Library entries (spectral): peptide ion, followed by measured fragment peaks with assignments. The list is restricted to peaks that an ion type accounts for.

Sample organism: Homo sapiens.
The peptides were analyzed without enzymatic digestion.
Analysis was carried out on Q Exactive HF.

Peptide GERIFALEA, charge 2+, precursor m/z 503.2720
84.0452: I = 150 [imm(E-H2O)]
86.0972: I = 680 [imm(L/I)]
90.0557: I = 257 [y1]
102.0556: I = 435 [imm(E)]
120.0813: I = 151 [imm(F)]
157.1340: I = 41 [AL-CO internal]
185.1290: I = 52 [AL internal]
191.1181: I = 30 [FA-CO internal]
201.0874: I = 762 [y2-H2O]
215.1391: I = 87 [LE-CO internal]
219.0980: I = 80 [y2]
219.1130: I = 34 [FA internal]
233.1656: I = 35 [IF-CO internal]
243.1343: I = 98 [LE internal]
261.1599: I = 11 [IF internal]
314.1714: I = 16 [y3-H2O]
326.1464: I = 14 [b3-NH3]
337.6848: I = 31 [b6(2+)]
343.1725: I = 73 [b3]
394.2266: I = 12 [b7(2+)]
456.2578: I = 43 [b4]
575.3312: I = 64 [a5]
603.3259: I = 132 [b5]
646.3681: I = 418 [a6]
674.3634: I = 997 [b6]
759.4529: I = 838 [a7]
787.4478: I = 999 [b7]
888.4932: I = 41 [a8]
916.4904: I = 155 [b8]
Confidence: 99%

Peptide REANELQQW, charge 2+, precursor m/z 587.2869
84.0452: I = 155 [imm(E-H2O)]
86.0973: I = 591 [imm(L/I)]
101.0717: I = 321 [imm(Q)]
102.0556: I = 32 [imm(E)]
159.0921: I = 187 [imm(W)]
173.0928: I = 141 [EA-CO internal]
201.0873: I = 58 [EA internal]
205.0978: I = 373 [y1]
242.1504: I = 34 [LQ internal]
300.6414: I = 59 [b5(2+)]
315.1464: I = 345 [y2-H2O]
316.1291: I = 269 [y2-NH3]
333.1569: I = 41 [y2]
443.2027: I = 51 [y3-H2O]
471.2300: I = 54 [b4]
600.2752: I = 999 [b5]
685.3641: I = 73 [a6]
713.3600: I = 624 [b6]
813.4199: I = 299 [a7]
841.4185: I = 970 [b7]
941.4808: I = 214 [a8]
969.4727: I = 429 [b8]
Confidence: 99%

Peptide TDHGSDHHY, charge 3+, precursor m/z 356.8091
88.0398: I = 19 [imm(D)]
110.0717: I = 999 [imm(H)]
136.0759: I = 349 [imm(Y)]
145.0608: I = 13 [GS internal]
182.0813: I = 106 [y1]
189.0868: I = 31 [a2]
195.0876: I = 10 [HG internal]
217.0819: I = 14 [b2]
225.0981: I = 70 [DH-CO internal]
253.0935: I = 123 [DH internal]
275.1256: I = 68 [HH internal]
301.1293: I = 30 [y2-H2O]
310.1140: I = 11 [DHG internal]
319.1404: I = 183 [y2]
329.6330: I = 12 [y5(2+)]
336.1338: I = 38 [b3-H2O]
354.1395: I = 14 [b3]
397.1466: I = 104 [DHGS internal]
456.1982: I = 81 [y3]
484.1861: I = 14 [y8(2+)]
571.2233: I = 14 [y4]
595.2095: I = 49 [b6-H2O]
613.2206: I = 34 [b6]
697.2665: I = 13 [y6-H2O]
715.2824: I = 70 [y6]
722.2800: I = 12 [a7]
732.2657: I = 43 [b7-H2O]
750.2767: I = 17 [b7]
852.3376: I = 127 [y7]
949.3540: I = 53 [y8-H2O]
967.3593: I = 30 [y8]
Confidence: 99%

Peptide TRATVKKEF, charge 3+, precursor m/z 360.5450
84.0449: I = 37 [imm(E-H2O)]
84.0814: I = 323 [imm(K-NH3)]
102.0555: I = 29 [imm(E)]
120.0812: I = 999 [imm(F)]
166.0867: I = 181 [y1]
241.1297: I = 40 [b2-NH3]
257.1973: I = 32 [KK internal]
258.1566: I = 23 [b2]
301.1971: I = 23 [a3]
329.1930: I = 75 [b3]
354.5409: I = 21 [precursor-H2O(3+)]
384.7454: I = 11 [b7-NH3(2+)]
393.2547: I = 85 [b7(2+)]
402.2462: I = 31 [a4]
412.2316: I = 41 [b4-H2O]
423.2248: I = 77 [y3]
430.2420: I = 206 [b4]
448.7721: I = 29 [b8-H2O(2+)]
457.7748: I = 101 [b8(2+)]
501.3137: I = 84 [a5]
529.3113: I = 116 [b5]
551.3187: I = 126 [y4]
657.4033: I = 311 [b6]
767.4877: I = 63 [b7-H2O]
1079.6187: I = 271 [precursor]
Confidence: 99%

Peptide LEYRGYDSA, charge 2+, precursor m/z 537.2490
86.0972: I = 999 [imm(L/I)]
90.0557: I = 192 [y1]
102.0557: I = 53 [imm(E)]
136.0759: I = 95 [imm(Y)]
159.0766: I = 43 [y2-H2O]
175.0716: I = 37 [DS-CO internal]
177.0874: I = 332 [y2]
203.0668: I = 25 [DS internal]
215.1393: I = 520 [a2]
243.1346: I = 241 [b2]
449.2091: I = 35 [b7(2+)]
668.3022: I = 56 [y6]
754.3938: I = 49 [a6]
782.3798: I = 39 [b6]
813.3577: I = 85 [y7-H2O]
831.3646: I = 839 [y7]
897.4146: I = 867 [b7]
942.3921: I = 92 [y8-H2O]
960.4056: I = 332 [y8]
984.4456: I = 59 [b8]
Confidence: 99%

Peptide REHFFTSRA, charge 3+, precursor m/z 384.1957
84.0452: I = 21 [imm(E-H2O)]
102.0555: I = 74 [imm(E)]
110.0718: I = 104 [imm(H)]
112.0875: I = 19 [imm(R-NH3)]
120.0812: I = 999 [imm(F)]
203.1033: I = 12 [b3-H2O(2+)]
229.1300: I = 16 [y2-NH3]
285.6431: I = 49 [b4(2+)]
286.1516: I = 82 [b2]
316.1599: I = 15 [y3-NH3]
333.1886: I = 50 [y3]
395.2160: I = 330 [a3]
405.1992: I = 16 [b3-H2O]
423.2106: I = 676 [b3]
434.2366: I = 380 [y4]
563.2916: I = 19 [y5-H2O]
570.2795: I = 91 [b4]
581.3057: I = 402 [y5]
728.3698: I = 64 [y6]
Confidence: 99%